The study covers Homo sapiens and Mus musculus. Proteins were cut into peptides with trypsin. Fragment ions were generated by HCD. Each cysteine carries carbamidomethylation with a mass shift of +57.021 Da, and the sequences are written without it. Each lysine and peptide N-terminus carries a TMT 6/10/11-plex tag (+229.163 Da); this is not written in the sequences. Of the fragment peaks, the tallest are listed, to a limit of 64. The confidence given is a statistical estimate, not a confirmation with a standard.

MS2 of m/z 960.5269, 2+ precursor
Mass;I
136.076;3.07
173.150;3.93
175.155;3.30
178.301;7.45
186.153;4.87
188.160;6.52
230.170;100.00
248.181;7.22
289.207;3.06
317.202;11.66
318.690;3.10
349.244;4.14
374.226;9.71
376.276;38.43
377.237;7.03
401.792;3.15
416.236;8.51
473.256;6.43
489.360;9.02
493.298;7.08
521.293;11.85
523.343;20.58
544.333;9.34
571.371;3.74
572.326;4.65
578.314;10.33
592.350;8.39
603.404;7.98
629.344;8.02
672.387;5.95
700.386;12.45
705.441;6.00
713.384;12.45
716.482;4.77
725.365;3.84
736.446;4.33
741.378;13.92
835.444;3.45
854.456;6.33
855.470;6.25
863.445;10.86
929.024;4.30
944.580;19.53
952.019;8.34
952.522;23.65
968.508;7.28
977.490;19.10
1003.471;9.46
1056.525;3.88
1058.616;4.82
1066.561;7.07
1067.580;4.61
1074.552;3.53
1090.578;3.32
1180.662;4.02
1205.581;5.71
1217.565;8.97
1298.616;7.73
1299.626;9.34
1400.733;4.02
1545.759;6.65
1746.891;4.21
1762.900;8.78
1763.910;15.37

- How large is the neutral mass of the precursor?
  With 1.00728 as the proton mass, (m/z − 1.00728) × 2 = 1919.039 Da.

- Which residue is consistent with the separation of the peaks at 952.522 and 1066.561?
  The gap amounts to 114.039; the matching residue is asparagine (N) at residue mass 114.043.

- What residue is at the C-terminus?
  Lysine [K].

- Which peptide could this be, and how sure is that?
  SGFGYINSENVFK
Probability correct: 0.90

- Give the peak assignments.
  136.08: Y immonium; 230.17: intact tag; 289.21: a(1); 317.20: b(1); 374.23: b(2); 376.28: y(1); 493.30: a(3); 521.29: b(3); 523.34: y(2); 578.31: b(4); 700.39: y(10)++; 713.38: a(5); 736.45: y(4); 741.38: b(5); 854.46: b(6); 952.02: precursor-NH3++; 952.52: y(6); 968.51: b(7); 1066.56: y(7); 1298.62: b(10); 1299.63: b(10) 13C

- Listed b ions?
  b1, b2, b3, b4, b5, b6, b7 and b10.

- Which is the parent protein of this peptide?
  Replication factor C subunit 2 (Rfc2, Q9WUK4, Mus musculus), residues 236 to 248.